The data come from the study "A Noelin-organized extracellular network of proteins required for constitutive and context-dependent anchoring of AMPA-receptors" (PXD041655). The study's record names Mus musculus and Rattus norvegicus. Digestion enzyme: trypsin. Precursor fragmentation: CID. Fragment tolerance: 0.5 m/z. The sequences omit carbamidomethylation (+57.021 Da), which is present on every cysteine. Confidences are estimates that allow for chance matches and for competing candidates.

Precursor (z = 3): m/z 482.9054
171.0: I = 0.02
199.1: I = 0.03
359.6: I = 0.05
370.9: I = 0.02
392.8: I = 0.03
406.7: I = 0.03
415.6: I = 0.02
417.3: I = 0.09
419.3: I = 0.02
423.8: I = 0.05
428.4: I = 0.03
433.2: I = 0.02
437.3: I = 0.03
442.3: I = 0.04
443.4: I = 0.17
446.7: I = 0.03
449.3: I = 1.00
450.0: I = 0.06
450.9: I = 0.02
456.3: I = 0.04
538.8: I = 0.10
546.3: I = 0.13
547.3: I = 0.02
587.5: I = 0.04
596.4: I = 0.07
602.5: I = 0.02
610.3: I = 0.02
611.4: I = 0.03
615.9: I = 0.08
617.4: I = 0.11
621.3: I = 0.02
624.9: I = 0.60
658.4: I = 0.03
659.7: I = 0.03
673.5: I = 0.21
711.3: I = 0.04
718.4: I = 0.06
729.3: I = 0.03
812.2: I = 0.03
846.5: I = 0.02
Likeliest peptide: TPGDTEGATAEAAKK
Match confidence: very high, 99%
Mods: none
Molecular formula: C59H99N17O25
Precursor error: -3.7 ppm
Protein: Cortactin-binding protein 2 (Cttnbp2, B9EJA2)
Location: 15-29
Organism: Mus musculus
Neutral mass: 1445.694 Da
What each peak is: 449.3 y(14) 3+ | 624.9 y(13) 2+ | 673.5 y(14) 2+ | 546.3 y(5) | 617.4 y(6) | 538.8 y(11) 2+ | 417.3 y(4) | 615.9 y(13)-H2O 2+ | 596.4 y(12) 2+ | 718.4 y(7) | 423.8 y(9) 2+ | 711.3 b(8)-H2O | 729.3 b(8) | 658.4 b(7) | 406.7 b(9)-H2O 2+ | 199.1 b(2) | 846.5 y(9) | 547.3 y(5) iso1